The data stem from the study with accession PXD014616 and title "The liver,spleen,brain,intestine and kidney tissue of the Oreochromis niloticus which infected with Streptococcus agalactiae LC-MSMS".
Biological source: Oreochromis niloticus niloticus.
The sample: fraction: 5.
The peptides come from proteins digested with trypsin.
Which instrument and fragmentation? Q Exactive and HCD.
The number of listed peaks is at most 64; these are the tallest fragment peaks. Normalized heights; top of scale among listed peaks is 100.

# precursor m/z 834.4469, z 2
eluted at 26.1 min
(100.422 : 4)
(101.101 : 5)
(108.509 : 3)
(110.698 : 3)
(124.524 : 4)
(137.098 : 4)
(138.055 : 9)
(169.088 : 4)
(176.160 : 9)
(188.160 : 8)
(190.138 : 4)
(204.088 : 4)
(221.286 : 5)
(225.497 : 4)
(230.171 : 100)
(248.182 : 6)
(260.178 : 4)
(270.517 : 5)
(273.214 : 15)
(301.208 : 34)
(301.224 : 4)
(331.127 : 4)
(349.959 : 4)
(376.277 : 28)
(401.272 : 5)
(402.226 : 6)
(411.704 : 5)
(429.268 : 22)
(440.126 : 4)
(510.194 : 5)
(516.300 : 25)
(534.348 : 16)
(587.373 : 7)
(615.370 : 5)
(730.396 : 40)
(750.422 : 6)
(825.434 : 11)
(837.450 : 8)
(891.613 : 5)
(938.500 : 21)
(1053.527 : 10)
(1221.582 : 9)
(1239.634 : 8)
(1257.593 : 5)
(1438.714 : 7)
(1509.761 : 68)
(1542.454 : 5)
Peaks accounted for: 230.17 (tag ion) | 273.21 (a1) | 301.21 (b1) | 376.28 (y1) | 401.27 (a2) | 429.27 (b2) | 516.30 (b3) | 534.35 (y3) | 587.37 (a4) | 615.37 (b4) | 730.40 (b5) | 750.42 (y5) | 837.45 (y6) | 938.50 (y7) | 1053.53 (y8) | 1221.58 (b10) | 1239.63 (y10)
Proposed peptides:
  (tmt)-AQSVDTSSESAK(tmt): 99%
Chemical formula: C63[13C]8H120N16[15N]2O27; Monoisotopic mass: 1666.8779 Da; Precursor mass error: +0.8 ppm; Matched intensity: 62%; Bonds covered: 10 of 11; Observed mass: 1666.879 Da